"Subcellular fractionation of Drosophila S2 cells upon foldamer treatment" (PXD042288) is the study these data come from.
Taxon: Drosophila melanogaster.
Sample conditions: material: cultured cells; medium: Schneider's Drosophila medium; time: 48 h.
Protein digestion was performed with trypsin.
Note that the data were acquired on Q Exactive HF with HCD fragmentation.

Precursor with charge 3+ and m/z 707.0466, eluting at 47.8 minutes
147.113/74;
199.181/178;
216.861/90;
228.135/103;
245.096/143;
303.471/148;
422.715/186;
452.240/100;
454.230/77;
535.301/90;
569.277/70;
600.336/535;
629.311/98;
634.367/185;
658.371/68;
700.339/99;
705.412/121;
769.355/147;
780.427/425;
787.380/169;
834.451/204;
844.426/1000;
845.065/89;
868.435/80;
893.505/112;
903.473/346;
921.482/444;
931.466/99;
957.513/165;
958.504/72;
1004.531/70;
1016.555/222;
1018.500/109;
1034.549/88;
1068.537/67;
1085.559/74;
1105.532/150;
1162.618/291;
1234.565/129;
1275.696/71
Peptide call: VQVAHVAESIQLPM[Oxidation]PQVEK
Estimated confidence: 99%
Other contenders: none found
Mods: oxidation on M14
Formula: C93H155N25O29S
Calculated mass: 2118.1143 Da
Precursor mass error: +1.7 ppm
Share of listed intensity explained: 74%
Backbone bonds with an ion: 11 of 18
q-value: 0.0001
Neutral mass: 2118.118 Da
Peak labels:
* 147.113 = y1
* 600.336 = y5
* 844.426 = y7
* 422.715 = y7^2+
* 957.513 = y8
* 1085.559 = y9
* 228.135 = b2
* 535.301 = b5
* 634.367 = b6
* 705.412 = b7
* 834.451 = b8
* 921.482 = b9
* 1034.549 = b10
* 1162.618 = b11
* 1275.696 = b12
* 780.427 = y7-CH4SO
* 893.505 = y8-CH4SO
* 1068.537 = y9-NH3
* 903.473 = b9-H2O
* 452.240 = b9-H2O^2+
* 1016.555 = b10-H2O
* 245.096 = PM[Oxidation] internal
* 454.230 = PQVE internal
* 569.277 = PM[Oxidation]PQV internal
Probably co-isolated: HTFSGVASVESSSGEAFHVGK, charge 3, m/z 707.34; its peaks: y6 658.371, b7 700.339, b8 787.380, y9 931.466, y10 1018.500, y11 1105.532, y12 1234.565